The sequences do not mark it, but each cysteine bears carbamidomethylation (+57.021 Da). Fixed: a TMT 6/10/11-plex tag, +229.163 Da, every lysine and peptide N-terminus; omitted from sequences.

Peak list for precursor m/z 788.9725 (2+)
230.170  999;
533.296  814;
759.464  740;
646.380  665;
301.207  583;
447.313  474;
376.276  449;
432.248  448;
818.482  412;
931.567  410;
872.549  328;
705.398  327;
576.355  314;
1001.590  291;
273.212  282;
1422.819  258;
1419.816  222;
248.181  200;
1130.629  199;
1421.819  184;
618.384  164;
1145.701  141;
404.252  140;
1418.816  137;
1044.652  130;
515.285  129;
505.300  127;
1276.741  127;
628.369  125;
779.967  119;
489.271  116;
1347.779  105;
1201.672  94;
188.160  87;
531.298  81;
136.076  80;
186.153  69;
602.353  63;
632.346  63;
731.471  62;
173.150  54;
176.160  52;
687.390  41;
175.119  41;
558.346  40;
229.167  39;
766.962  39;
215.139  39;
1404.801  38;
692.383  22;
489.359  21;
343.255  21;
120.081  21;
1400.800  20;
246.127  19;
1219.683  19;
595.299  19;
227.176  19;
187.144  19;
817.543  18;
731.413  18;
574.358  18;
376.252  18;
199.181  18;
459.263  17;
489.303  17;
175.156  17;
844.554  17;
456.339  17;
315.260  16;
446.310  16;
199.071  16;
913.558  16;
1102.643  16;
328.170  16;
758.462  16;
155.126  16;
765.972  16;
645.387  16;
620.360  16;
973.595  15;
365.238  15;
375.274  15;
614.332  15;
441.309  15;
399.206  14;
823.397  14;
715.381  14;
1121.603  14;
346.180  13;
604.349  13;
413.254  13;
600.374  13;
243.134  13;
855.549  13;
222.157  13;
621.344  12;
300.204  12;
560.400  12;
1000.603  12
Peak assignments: 187.144 (internal TI-CO), 199.181 (internal IL-CO), 215.139 (internal TI), 227.176 (internal IL), 230.170 (intact tag), 243.134 (internal LE), 273.212 (a1), 301.207 (b1), 328.170 (internal MTI-H2O), 346.180 (internal MTI), 376.276 (y1), 404.252 (a2), 432.248 (b2), 441.309 (internal TILL), 447.313 (y2), 459.263 (internal MTIL), 505.300 (a3), 515.285 (b3-H2O), 533.296 (b3), 558.346 (y3-H2O), 576.355 (y3), 618.384 (a4), 628.369 (b4-H2O), 646.380 (b4), 687.390 (y4-H2O), 705.398 (y4), 731.471 (a5), 759.464 (b5), 779.967 (parent-H2O 2+), 818.482 (y5), 844.554 (a6), 872.549 (b6), 913.558 (y6-H2O), 931.567 (y6), 973.595 (a7), 1001.590 (b7), 1044.652 (y7), 1102.643 (a8), 1130.629 (b8), 1145.701 (y8), 1201.672 (b9), 1276.741 (y9)
Potential peptides:
1) AMTILLEEAK, probability 99%
Modified residues: only the fixed ones | Error: -0.5 ppm | Explained intensity: 79% | Bonds covered: 9 of 9 | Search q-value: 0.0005 | Protein: Double-stranded RNA-specific adenosine deaminase (ADAR, P55265) | Location: 565-574

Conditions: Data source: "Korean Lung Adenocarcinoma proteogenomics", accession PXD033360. Taxonomy: Homo sapiens. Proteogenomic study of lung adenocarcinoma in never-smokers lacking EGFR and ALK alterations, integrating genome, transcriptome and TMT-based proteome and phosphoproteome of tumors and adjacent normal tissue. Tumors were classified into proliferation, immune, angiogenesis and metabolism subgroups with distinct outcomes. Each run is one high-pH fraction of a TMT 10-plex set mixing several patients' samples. The sample: material: lung tissue; clinical group: never-smoker lung adenocarcinoma without EGFR or ALK alteration; extract: tryptic peptides, high-pH reversed-phase fraction, global proteome; fraction: 7. The protein sample was treated with trypsin for digestion. Acquisition: HCD on Q Exactive.